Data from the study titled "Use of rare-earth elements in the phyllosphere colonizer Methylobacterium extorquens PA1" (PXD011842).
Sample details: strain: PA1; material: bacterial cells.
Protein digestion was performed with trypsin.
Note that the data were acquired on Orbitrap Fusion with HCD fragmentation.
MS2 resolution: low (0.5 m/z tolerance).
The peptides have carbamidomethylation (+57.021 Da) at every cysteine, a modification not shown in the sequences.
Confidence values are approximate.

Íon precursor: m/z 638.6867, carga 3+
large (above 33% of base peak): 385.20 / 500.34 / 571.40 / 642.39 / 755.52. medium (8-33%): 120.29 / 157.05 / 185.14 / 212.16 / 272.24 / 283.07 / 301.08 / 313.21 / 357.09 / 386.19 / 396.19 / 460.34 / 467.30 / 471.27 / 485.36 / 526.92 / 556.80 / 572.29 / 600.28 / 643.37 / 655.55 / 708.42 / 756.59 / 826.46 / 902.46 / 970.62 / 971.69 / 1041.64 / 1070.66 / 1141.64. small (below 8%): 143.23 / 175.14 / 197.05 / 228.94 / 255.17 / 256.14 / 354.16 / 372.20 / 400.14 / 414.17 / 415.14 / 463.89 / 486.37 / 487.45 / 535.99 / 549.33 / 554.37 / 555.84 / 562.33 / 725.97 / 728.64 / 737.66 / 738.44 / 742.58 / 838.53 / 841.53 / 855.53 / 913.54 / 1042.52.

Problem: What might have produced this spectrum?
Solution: AGTAIAGIAFAGSALAADLPR
Confidence: secure, 99%

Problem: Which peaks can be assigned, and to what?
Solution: y6 at 642.39, y5 at 571.40, y3 at 385.20, y4 at 500.34, y7 at 755.52, y8 at 826.46, y2 at 272.24, y6 M+1 at 643.37, b14-18 at 1141.64, b4 at 301.08, y11 at 1041.64, y5 M+1 at 572.29, b5-18 at 396.19, b6-18 at 467.30, y10 at 970.62, b13-18 at 1070.66, y7 M+1 at 756.59, b6 at 485.36, b3-18 at 212.16, b8 at 655.55, y10 M+1 at 971.69, y11 M+1 at 1042.52, y7-17 at 738.44, y5-17 at 554.37, y2-17 at 255.17, y1 at 175.14, y9 at 913.54, b10-18 at 855.53, b11-18^2 at 463.89, b13-18^2 at 535.99

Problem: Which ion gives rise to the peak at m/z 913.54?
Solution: The signal at m/z 913.54 is annotated y9: the last 9 residues (SALAADLPR), charge 1+.

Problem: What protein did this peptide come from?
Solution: Porin family protein (KEC54_16105, A0A1P8QT12), residues 7 to 27.

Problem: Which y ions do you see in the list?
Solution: y1, y2, y3, y4, y5, y6, y7, y8, y9, y10 and y11.